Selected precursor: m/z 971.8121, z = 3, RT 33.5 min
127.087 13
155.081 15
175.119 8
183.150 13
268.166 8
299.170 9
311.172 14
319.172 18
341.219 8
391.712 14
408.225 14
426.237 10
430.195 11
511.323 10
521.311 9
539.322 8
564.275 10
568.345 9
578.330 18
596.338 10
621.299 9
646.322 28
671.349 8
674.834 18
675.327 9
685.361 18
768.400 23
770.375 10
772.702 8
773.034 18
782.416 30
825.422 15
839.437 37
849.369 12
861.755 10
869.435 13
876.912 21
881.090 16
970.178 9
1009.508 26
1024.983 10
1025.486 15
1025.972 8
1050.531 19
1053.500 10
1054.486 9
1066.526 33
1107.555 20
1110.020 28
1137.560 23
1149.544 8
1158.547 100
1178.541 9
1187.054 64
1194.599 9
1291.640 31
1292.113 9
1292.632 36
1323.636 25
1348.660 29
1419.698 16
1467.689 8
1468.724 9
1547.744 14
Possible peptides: {"GP[Oxidation]KGENGIVGPTGSVGAAGPSGPNGPP[Oxidation]GPVGSR": "doubtful, 15%", "GPKGENGIVGP[Oxidation]TGSVGAAGPSGPNGPP[Oxidation]GPVGSR": "doubtful, 10%"}
Same sequence; the site is what is uncertain.
Assigned peaks under the best match: 175.119 y1 | 299.170 b3 | 311.172 internal-GPVG | 319.172 y3 | 391.712 y8²⁺ | 646.322 y14²⁺ | 674.834 y15²⁺ | 685.361 y7 | 782.416 y8 | 839.437 y9 | 1050.531 y11 | 1066.526 b25²⁺ | 1107.555 y12 | 1291.640 y14 | 1292.632 y14 iso1 | 1348.660 y15 | 1419.698 y16 | 1547.744 y18

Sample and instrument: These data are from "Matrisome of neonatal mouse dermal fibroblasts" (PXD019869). The material is from Mus musculus. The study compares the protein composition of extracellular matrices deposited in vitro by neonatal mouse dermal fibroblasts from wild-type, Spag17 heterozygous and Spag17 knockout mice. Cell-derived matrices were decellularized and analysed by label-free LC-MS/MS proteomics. The sample: material: extracellular matrix deposited by neonatal dermal fibroblasts; genotype: wild type; extract: decellularized matrix, urea solubilized, deglycosylated, Lys-C/trypsin digest. Proteins were proteolysed with trypsin. The spectra were recorded on LTQ Orbitrap Velos.